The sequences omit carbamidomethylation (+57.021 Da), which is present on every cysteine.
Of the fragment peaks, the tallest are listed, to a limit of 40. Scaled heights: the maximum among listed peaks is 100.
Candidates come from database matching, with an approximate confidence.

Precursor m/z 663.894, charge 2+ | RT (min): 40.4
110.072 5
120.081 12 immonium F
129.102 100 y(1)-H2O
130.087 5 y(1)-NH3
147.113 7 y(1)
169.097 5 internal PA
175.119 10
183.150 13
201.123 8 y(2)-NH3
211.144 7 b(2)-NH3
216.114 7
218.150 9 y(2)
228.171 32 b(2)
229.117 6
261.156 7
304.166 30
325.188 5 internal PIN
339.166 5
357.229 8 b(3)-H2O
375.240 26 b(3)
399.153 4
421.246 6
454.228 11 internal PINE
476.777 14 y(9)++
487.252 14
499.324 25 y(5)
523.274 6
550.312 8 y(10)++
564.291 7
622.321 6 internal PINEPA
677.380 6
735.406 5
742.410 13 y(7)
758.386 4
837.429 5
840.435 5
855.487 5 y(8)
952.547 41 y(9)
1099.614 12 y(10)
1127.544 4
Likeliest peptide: VKFPINEPAIAK (low); or VKFPINEPALAK (low)
The I/L forms fit the peaks equally well.
Observed mass: 1325.773 Da

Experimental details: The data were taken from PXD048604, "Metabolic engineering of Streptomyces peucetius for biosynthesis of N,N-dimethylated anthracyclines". The sample derives from Streptomyces peucetius subsp. caesius. The protease used was trypsin. Instrument: Q Exactive HF, HCD.